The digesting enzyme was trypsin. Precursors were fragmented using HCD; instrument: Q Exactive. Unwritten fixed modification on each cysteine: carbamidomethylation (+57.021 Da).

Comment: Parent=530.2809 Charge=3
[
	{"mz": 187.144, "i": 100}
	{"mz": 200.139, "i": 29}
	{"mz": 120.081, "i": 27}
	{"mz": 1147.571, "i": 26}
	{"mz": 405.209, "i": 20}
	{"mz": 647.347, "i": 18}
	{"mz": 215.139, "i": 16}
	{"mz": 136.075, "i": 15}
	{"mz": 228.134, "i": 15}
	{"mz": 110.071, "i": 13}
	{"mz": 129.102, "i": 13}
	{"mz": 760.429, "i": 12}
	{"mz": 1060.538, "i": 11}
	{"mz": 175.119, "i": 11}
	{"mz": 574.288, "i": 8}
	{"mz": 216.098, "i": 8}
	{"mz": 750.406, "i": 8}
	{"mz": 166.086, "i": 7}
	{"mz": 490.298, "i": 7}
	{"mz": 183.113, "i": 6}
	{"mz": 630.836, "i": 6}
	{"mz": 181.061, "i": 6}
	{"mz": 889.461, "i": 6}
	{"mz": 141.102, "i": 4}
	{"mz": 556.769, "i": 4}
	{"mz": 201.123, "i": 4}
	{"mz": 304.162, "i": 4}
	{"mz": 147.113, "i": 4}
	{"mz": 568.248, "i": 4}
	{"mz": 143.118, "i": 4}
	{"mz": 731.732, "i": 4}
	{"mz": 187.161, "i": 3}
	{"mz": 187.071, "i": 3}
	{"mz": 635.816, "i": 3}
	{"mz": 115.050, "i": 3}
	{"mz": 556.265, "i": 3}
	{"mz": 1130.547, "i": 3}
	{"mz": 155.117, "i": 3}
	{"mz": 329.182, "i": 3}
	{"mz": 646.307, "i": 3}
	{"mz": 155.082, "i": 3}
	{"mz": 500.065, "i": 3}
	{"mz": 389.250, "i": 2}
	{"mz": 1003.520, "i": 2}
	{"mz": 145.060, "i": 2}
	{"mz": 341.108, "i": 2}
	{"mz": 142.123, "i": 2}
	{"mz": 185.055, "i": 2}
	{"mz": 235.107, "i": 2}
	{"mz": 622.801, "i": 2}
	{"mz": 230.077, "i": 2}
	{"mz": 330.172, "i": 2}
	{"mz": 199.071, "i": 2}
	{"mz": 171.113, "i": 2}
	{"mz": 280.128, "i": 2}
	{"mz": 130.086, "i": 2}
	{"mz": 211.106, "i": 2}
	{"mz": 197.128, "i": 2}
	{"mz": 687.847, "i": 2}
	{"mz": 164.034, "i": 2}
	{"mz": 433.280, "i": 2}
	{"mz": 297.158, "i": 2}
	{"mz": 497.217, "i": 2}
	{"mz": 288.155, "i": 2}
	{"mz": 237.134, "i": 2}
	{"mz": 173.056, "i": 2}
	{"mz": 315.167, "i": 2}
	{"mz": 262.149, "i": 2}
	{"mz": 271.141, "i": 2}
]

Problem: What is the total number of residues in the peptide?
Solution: Residue count: 13.

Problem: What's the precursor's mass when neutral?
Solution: The value is 1587.821 Da, the product of (m/z − 1.00728) and 3.

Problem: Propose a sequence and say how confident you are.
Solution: TLNLSGNELK[GG]TER
Confidence in the match: 99%

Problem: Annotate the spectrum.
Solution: [(145.060, "int(SG)"), (175.119, "y1"), (183.113, "int(LS-H2O)"), (187.144, "a2"), (197.128, "b2-H2O"), (200.139, "int(LN-CO)"), (201.123, "int(LS)"), (215.139, "b2"), (228.134, "int(LN)"), (297.158, "int(NLS-H2O)"), (304.162, "y2"), (315.167, "int(NLS)"), (329.182, "b3"), (405.209, "y3"), (574.288, "y9++"), (630.836, "y10++"), (647.347, "y4"), (687.847, "y11++"), (760.429, "y5"), (1003.520, "y7"), (1060.538, "y8"), (1130.547, "y9-NH3"), (1147.571, "y9")]

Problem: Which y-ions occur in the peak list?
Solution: y1, y2, y3, y4, y5, y7, y8, y9, y10 and y11.

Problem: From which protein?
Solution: Nuclear RNA export factor 1 (Nxf1, Q99JX7), residues 294 to 306.

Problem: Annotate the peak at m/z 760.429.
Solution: The ion at m/z 760.429 is y5, corresponding to the last 5 residues (LKTER), charge 1+.